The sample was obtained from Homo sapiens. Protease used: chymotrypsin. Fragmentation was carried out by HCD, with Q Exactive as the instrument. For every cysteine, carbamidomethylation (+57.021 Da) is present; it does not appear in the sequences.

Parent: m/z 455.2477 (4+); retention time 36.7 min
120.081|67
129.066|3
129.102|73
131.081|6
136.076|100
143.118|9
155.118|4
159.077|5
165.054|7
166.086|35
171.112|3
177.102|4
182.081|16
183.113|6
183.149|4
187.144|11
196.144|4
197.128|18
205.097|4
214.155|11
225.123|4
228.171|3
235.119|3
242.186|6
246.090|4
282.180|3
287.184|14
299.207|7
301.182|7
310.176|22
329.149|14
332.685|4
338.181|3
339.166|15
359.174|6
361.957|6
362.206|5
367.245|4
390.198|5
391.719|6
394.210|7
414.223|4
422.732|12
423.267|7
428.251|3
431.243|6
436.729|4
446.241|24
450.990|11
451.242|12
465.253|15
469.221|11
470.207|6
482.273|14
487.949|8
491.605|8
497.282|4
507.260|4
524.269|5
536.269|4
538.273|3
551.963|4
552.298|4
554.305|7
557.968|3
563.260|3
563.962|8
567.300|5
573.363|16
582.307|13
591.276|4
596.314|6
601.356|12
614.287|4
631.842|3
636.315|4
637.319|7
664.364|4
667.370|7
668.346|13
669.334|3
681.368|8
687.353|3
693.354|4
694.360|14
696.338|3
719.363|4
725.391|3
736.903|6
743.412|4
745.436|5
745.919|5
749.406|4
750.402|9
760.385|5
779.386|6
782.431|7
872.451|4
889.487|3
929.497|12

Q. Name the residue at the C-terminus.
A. F, phenylalanine.

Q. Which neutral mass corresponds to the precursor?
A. The m/z less the proton mass (1.00728), all multiplied by 4, is 1816.962 Da.

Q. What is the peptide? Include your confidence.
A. KAVKEEGFPIRPHYF, near certain

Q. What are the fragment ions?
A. y1 +F = 166.086, y2 +Y = 329.149, y4 +PH = 563.260, y5 +R = 719.363, y7 +PI = 929.497, y7²⁺ = 465.253, y9²⁺ +GF = 567.300, y11²⁺ +EE = 696.338, y12²⁺ +K = 760.385, y12³⁺ = 507.260, y14³⁺ +AV = 563.962, b3 +KAV = 299.207, b4²⁺ +K = 214.155, b13³⁺ = 497.282, b2-NH3 = 183.113, b3-NH3 = 282.180, b6-H2O = 667.370, b8-NH3 = 872.451, b8-NH3²⁺ = 436.729, b13-NH3²⁺ = 736.903, precursor-NH3⁴⁺ = 450.990, internal-PIR = 367.245, internal-AVKE = 428.251, internal-PIRPH = 601.356, F immonium = 120.081, Y immonium = 136.076, precursor-NH3⁴⁺ 13C = 451.242

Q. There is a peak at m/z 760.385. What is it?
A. m/z 760.385 is due to y12²⁺, that is, the last 12 residues (KEEGFPIRPHYF), charge 2+.